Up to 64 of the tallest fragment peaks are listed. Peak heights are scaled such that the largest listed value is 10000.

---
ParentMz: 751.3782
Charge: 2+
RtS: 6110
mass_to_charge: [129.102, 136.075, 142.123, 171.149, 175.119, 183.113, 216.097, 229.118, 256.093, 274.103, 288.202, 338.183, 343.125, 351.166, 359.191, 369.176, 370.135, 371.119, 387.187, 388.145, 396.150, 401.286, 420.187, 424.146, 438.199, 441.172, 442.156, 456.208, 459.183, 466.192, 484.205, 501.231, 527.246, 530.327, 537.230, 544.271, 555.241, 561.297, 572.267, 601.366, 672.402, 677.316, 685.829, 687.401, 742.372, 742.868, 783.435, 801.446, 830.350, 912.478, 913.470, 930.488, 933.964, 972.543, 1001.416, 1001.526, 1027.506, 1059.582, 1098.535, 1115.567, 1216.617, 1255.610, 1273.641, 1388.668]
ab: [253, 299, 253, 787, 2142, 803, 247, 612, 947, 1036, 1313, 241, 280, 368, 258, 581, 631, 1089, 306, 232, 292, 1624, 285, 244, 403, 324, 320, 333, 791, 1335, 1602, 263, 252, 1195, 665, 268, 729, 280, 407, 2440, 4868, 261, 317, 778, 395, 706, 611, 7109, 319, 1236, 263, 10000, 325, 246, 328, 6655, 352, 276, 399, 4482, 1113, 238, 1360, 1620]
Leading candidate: LDGTNAEEAAEILR, 0.99
Formula: C62H104N18O25
Monoisotopic mass: 1500.7420 Da
Matched intensity: 81%
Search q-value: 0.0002
Protein match: Succinate--CoA ligase [ADP-forming] subunit beta (sucC, B9L5I6)
Neutral mass: 1500.742 Da
Annotated peaks: 175.119 (y(1)) | 288.202 (y(2)) | 401.286 (y(3)) | 530.327 (y(4)) | 601.366 (y(5)) | 672.402 (y(6)) | 801.446 (y(7)) | 930.488 (y(8)) | 1001.526 (y(9)) | 1115.567 (y(10)) | 1216.617 (y(11)) | 1273.641 (y(12)) | 1388.668 (y(13)) | 229.118 (b(2)) | 387.187 (b(4)) | 501.231 (b(5)) | 572.267 (b(6)) | 830.350 (b(8)) | 783.435 (y(7)-H2O) | 912.478 (y(8)-H2O) | 913.470 (y(8)-NH3) | 1098.535 (y(10)-NH3) | 685.829 (y(13)-H2O 2+) | 369.176 (b(4)-H2O) | 484.205 (b(5)-NH3) | 555.241 (b(6)-NH3) | 359.191 (a(4)) | 544.271 (a(6)) | 742.372 (p-H2O 2+) | 742.868 (p-NH3 2+) | 216.097 (TN internal) | 256.093 (DGT-H2O internal) | 274.103 (DGT internal) | 388.145 (DGTN internal)

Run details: Species: Nautilia sp. PV-1. Sample conditions: strain: PV-1; material: cells; genome: NZ_CP026530. Digested with trypsin. The instrument was Q Exactive HF.